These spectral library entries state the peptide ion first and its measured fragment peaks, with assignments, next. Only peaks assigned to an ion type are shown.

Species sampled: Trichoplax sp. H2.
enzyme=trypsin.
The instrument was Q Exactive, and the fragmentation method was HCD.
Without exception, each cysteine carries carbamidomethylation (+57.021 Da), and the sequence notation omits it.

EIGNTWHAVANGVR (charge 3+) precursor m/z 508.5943
72.081 : 309 <immonium V>
74.061 : 40 <immonium T>
84.045 : 138 <immonium E-H2O>
86.097 : 999 <immonium L/I>
87.056 : 84 <immonium N>
102.055 : 114 <a1>
110.071 : 221 <immonium H>
159.091 : 78 <immonium W>
172.071 : 70 <internal GN>
175.119 : 227 <y1>
209.103 : 87 <internal HA>
215.139 : 396 <a2>
225.123 : 118 <b2-H2O>
273.119 : 84 <internal GNT>
324.145 : 72 <internal WH>
331.208 : 175 <y3>
412.230 : 164 <y8++>
445.252 : 36 <y4>
516.287 : 109 <y5>
547.282 : 32 <y10-NH3++>
615.359 : 122 <y6>
632.815 : 35 <y12-NH3++>
633.311 : 38 <y12-NH3++ iso1>
641.325 : 104 <y12++>
641.821 : 124 <y12++ iso1>
686.391 : 221 <y7>
823.446 : 86 <y8>
Match probability: 0.99

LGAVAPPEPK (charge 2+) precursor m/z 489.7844
70.066 : 157 <immonium P>
72.081 : 269 <immonium V>
84.045 : 331 <immonium E-H2O>
84.081 : 415 <immonium K-NH3>
86.097 : 999 <immonium L/I>
102.055 : 82 <immonium E>
129.102 : 491 <y1-H2O>
130.086 : 246 <y1-NH3>
143.118 : 145 <a2>
147.113 : 609 <y1>
171.112 : 430 <b2>
228.134 : 59 <internal GAV>
242.150 : 310 <b3>
244.166 : 72 <y2>
299.170 : 48 <internal GAVA>
567.314 : 413 <y5>
638.346 : 167 <y6>
Match probability: 0.99

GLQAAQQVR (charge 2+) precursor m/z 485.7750
72.081 : 294 <immonium V>
84.045 : 643 <immonium Q-NH3>
86.097 : 692 <immonium L/I>
101.071 : 999 <immonium Q>
143.118 : 998 <a2>
171.112 : 281 <b2>
175.119 : 265 <y1>
274.188 : 202 <y2>
402.244 : 211 <y3>
601.338 : 292 <y5>
672.371 : 200 <y6>
Match probability: 0.99

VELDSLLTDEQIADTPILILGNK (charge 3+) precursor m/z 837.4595
187.069 : 84 <internal AD>
199.108 : 77 <internal TP>
199.180 : 158 <internal LL-CO>
201.123 : 927 <a2>
217.082 : 130 <internal TD>
227.174 : 105 <internal LL>
229.118 : 878 <b2>
245.076 : 168 <internal DE>
258.107 : 108 <internal EQ>
261.157 : 174 <y2>
312.155 : 400 <internal LTD-H2O>
318.177 : 389 <y3>
324.227 : 139 <internal PIL>
330.164 : 315 <internal LTD>
342.203 : 122 <b3>
346.123 : 168 <internal TDE>
358.159 : 82 <internal ELD>
373.134 : 119 <internal DEQ>
429.232 : 124 <a4>
431.262 : 715 <y4>
434.285 : 139 <y8++>
457.229 : 158 <b4>
474.185 : 353 <internal TDEQ>
544.264 : 194 <b5>
544.345 : 382 <y5>
639.341 : 166 <b6-H2O>
657.428 : 347 <y6>
867.566 : 999 <y8>
968.617 : 121 <y9>
1083.640 : 596 <y10>
1154.678 : 498 <y11>
Match probability: 0.99

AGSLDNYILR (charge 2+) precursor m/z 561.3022
86.097 : 999 <immonium L/I>
87.056 : 51 <immonium N>
101.071 : 119 <a2>
129.066 : 60 <b2>
136.076 : 187 <immonium Y>
145.060 : 38 <internal GS>
173.128 : 237 <internal SL-CO>
175.119 : 262 <y1>
201.124 : 148 <internal SL>
216.097 : 129 <b3>
229.118 : 45 <internal LD>
288.202 : 135 <y2>
401.287 : 48 <y3>
564.346 : 37 <y4>
678.388 : 156 <y5>
793.420 : 220 <y6>
906.511 : 43 <y7>
Match probability: 0.99